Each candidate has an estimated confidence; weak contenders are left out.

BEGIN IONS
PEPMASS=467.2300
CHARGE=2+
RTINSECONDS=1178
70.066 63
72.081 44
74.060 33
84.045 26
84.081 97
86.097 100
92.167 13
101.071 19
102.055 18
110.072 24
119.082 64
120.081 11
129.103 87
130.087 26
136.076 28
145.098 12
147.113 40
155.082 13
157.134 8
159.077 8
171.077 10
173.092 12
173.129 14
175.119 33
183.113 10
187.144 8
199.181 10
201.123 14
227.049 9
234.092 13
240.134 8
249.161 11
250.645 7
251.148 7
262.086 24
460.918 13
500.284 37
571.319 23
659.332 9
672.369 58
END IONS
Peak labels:
70.066	imm. P
74.060	a1
86.097	imm. L/I
175.119	y1
234.092	a2
250.645	y4 2+
262.086	b2
500.284	y4
571.319	y5
672.369	y6
Top candidate: TC(cam)TAPLDR 99%
Modifications: carbamidomethylation on C2
Formula: C37H64N12O14S
Calculated monoisotopic mass: 932.4386 Da
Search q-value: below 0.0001
Protein match: Mitochondrial adenyl nucleotide antiporter SLC25A25 (Slc25a25, A2ASZ8)
Location: 202-209
Organism: Mus musculus
Neutral mass: 932.445 Da
Stretches of unproven order: T1-C2, P5-D7

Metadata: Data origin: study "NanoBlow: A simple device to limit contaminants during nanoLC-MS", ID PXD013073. The sample analysed here came from Mus musculus. The digest was prepared with trypsin. Spectra were acquired by HCD fragmentation; the instrument was Q Exactive.